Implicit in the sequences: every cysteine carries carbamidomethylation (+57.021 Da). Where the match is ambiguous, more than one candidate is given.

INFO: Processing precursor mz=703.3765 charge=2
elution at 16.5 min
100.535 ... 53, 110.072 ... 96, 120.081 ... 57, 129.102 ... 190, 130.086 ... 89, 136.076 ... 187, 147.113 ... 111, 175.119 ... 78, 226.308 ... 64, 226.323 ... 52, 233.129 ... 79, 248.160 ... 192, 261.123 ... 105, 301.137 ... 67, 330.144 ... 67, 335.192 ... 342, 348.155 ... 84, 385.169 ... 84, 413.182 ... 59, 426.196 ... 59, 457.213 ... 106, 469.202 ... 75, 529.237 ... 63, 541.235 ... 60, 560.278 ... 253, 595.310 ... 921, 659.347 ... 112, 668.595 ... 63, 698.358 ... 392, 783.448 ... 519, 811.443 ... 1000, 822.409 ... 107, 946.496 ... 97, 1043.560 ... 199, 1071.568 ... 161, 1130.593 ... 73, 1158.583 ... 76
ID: QRGDQLIPYSTK
Match probability: 99%
Elemental formula: C61H100N18O20
Monoisotopic mass: 1404.7361 Da
Precursor mass error: +1.6 ppm
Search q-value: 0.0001
Source protein: Transmembrane protein 43 (Tmem43, Q9DBS1)
Order not shown by the fragments: Q1-D4, Q5-L6, P8-Y9
Fragment assignments: {"y(1)-H2O": 129.10, "y(1)-NH3": 130.09, "imm. Y": 136.08, "y(1)": 147.11, "int PY-CO": 233.13, "y(2)": 248.16, "int PY": 261.12, "int PYS-H2O": 330.14, "y(3)": 335.19, "int PYS": 348.16, "b(4)": 457.21, "y(5)": 595.31, "b(6)": 698.36, "a(7)": 783.45, "b(7)": 811.44, "a(9)": 1043.56, "b(9)": 1071.57, "a(10)": 1130.59, "b(10)": 1158.58}

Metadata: Source species: Mus musculus. Sample details: strain: NIH3T3; material: cell lysate; extract: biotinylated 20(S)-hydroxycholesterol probe pulldown. The proteins underwent trypsin digestion. These are HCD spectra.